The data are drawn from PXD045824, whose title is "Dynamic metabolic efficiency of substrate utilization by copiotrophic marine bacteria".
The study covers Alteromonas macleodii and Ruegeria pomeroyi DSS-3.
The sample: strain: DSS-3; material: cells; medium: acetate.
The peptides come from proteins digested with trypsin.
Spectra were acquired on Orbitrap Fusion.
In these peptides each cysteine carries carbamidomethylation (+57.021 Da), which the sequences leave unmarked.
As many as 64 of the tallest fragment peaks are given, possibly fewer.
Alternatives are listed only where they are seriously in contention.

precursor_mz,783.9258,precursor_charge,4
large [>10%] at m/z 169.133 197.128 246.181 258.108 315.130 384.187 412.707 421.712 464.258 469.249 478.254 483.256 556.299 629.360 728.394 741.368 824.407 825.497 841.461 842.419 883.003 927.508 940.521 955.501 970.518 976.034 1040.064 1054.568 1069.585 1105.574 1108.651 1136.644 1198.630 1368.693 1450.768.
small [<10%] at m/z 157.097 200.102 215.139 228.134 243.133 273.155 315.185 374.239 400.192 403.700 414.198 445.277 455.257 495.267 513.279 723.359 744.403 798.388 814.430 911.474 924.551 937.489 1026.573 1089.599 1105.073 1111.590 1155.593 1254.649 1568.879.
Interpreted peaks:
157.097 → int VG
169.133 → int PV-CO
197.128 → int PV
200.102 → int AQ
215.139 → int TI
228.134 → int QV
246.181 → y2
258.108 → int AAD
315.130 → int GAAD
315.185 → y6 2+
374.239 → y3
384.187 → int PSAQ
400.192 → b4
412.707 → b8-H2O 2+
421.712 → b8 2+
445.277 → y4
469.249 → b9-H2O 2+
478.254 → b9 2+
483.256 → int PSAQV
495.267 → b5-H2O
513.279 → b5
556.299 → b11 2+
629.360 → y6
723.359 → b7-H2O
741.368 → b7
744.403 → int PVRYEV
824.407 → b8-H2O
842.419 → b8
883.003 → y16 2+
924.551 → y9
927.508 → a9
937.489 → b9-H2O
940.521 → y17 2+
955.501 → b9
976.034 → y18 2+
1026.573 → a10
1040.064 → y20 2+
1054.568 → b10
1089.599 → y21 2+
1105.073 → b21 2+
1105.574 → b21 2+ 13C
1111.590 → b11
1368.693 → b14
1568.879 → y14
Sequences that fit:
* EGGRLPMTIVGAADPVPVRYEVPVPSAQVK	0.99
Modifications: none | Monoisotopic mass: 3131.6801 Da | Share of listed intensity explained: 73% | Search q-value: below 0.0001 | Protein: 3-phosphoshikimate 1-carboxyvinyltransferase (aroA, Q5LLK7) | Position in protein: 149-178 | Taxon: Ruegeria pomeroyi